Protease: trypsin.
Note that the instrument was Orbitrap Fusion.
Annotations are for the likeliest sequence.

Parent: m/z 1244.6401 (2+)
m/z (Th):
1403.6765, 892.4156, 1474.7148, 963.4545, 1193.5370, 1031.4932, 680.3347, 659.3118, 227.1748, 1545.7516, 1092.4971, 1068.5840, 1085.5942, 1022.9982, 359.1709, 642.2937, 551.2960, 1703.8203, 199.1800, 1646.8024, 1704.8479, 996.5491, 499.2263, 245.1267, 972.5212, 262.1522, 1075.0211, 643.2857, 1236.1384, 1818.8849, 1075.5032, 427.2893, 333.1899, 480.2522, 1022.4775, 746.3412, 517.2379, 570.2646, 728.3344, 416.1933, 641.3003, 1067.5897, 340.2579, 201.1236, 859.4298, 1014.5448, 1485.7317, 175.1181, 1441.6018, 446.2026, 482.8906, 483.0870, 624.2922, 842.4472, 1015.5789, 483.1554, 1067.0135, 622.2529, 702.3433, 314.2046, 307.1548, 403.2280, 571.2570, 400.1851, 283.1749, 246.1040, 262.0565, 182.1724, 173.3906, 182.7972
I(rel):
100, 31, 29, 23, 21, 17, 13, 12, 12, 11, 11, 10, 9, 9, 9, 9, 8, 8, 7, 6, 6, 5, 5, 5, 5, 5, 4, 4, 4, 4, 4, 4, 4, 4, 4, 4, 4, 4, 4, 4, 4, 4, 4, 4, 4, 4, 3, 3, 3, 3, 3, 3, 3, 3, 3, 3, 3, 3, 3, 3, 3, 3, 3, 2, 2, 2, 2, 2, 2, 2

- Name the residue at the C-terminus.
  Residue: arginine (R).

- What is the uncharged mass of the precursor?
  2487.266 Da, which is the difference m/z − 1.00728 multiplied by 2.

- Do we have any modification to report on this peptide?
  No modifications to list.

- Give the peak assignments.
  [(175.1181, "y1 +R"), (262.1522, "y2 +S"), (333.1899, "y3 +A"), (480.2522, "y4 +F"), (551.2960, "y5 +A"), (680.3347, "y6 +E"), (892.4156, "y8 +PD"), (963.4545, "y9 +A"), (1092.4971, "y10 +E"), (1193.5370, "y11 +T"), (1403.6765, "y13 +PI"), (702.3433, "y13++"), (1474.7148, "y14 +A"), (1545.7516, "y15 +A"), (1646.8024, "y16 +T"), (1703.8203, "y17 +G"), (1031.4932, "y20++ +PFN"), (1075.0211, "y21++ +S"), (227.1748, "b2 +IL"), (340.2579, "b3 +L"), (427.2893, "b4 +S"), (1014.5448, "b10"), (1085.5942, "b11 +A"), (245.1267, "y2-NH3"), (1022.4775, "y20-H2O++"), (1022.9982, "y20-NH3++"), (996.5491, "b10-H2O"), (1067.5897, "b11-H2O"), (1068.5840, "b11-NH3"), (199.1800, "a2"), (1236.1384, "precursor-NH3++"), (201.1236, "LS internal"), (314.2046, "LLS internal"), (359.1709, "PFN internal"), (416.1933, "PFNG internal"), (446.2026, "SPFN internal"), (517.2379, "PFNGT internal")]

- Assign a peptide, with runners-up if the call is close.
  {"ILLSPFNGTAAPITEAPDEAFASR": 0.99}

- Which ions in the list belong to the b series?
  b2, b3, b4, b10 and b11.